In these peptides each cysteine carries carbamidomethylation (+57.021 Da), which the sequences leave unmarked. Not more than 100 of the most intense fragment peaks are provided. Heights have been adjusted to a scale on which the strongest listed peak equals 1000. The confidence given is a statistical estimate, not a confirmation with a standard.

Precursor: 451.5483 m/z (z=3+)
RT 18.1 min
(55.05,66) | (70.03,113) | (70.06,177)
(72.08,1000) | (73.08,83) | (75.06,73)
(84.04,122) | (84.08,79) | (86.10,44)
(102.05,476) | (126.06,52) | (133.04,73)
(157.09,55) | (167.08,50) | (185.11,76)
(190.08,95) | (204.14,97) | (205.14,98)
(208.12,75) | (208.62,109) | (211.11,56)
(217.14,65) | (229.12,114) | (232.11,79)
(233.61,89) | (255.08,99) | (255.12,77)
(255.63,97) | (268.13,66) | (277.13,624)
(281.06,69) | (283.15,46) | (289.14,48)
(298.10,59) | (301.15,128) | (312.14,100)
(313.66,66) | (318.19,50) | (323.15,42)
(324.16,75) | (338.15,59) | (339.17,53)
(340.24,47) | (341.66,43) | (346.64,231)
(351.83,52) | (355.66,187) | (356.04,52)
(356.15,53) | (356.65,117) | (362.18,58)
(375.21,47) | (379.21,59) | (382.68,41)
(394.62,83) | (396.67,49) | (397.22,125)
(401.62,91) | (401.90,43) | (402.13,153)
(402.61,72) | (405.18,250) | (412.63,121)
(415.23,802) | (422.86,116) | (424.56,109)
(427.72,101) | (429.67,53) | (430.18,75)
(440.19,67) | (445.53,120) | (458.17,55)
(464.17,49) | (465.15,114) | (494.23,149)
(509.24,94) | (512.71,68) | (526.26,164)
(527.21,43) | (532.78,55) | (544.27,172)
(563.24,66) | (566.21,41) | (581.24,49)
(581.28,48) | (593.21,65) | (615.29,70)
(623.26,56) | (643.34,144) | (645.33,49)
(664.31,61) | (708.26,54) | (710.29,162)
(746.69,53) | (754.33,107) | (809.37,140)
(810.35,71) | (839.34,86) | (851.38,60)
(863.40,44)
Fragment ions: 204.14 -> y(2) +GK | 415.23 -> y(4) +PN | 208.12 -> y(4)++ | 544.27 -> y(5) +E | 643.34 -> y(6) +V | 581.24 -> b(5) | 710.29 -> b(6) +E | 809.37 -> b(7) +V | 405.18 -> b(7)++ | 301.15 -> y(3)-NH3 | 397.22 -> y(4)-H2O | 526.26 -> y(5)-H2O | 313.66 -> y(6)-NH3++ | 427.72 -> y(8)-NH3++ | 167.08 -> b(2)-H2O | 464.17 -> b(4)-H2O | 563.24 -> b(5)-H2O | 346.64 -> b(6)-H2O++ | 623.26 -> internal-PHCVE | 70.06 -> imm P | 72.08 -> imm V | 84.04 -> imm E-H2O | 102.05 -> imm E | 133.04 -> imm C(cam)
Candidate: SPHCVEVEPNGK
Match confidence: 90%
Bonds covered: 5 of 11
From protein: Nitrous-oxide reductase (nosZ, I3R9L6)
Location: 362-373
Taxon: Haloferax mediterranei
Observed mass: 1351.623 Da

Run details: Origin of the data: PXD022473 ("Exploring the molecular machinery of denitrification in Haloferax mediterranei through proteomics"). Organism of origin: Haloferax mediterranei ATCC 33500. Sample details: strain: R-4 (ATCC 33500); material: membrane fraction (detergent micelles); genotype: wild type; treatment: anaerobic with 50 mM nitrate (denitrifying); time: 6 days anaerobic incubation; medium: 20% salt water with 0.5% yeast extract; extract: Triton X-100 solubilised membrane proteins; method: reversed-phase peptide LC, positive ESI QTOF, Auto MS/MS. Proteolysis was carried out with trypsin. Precursor fragmentation: CID.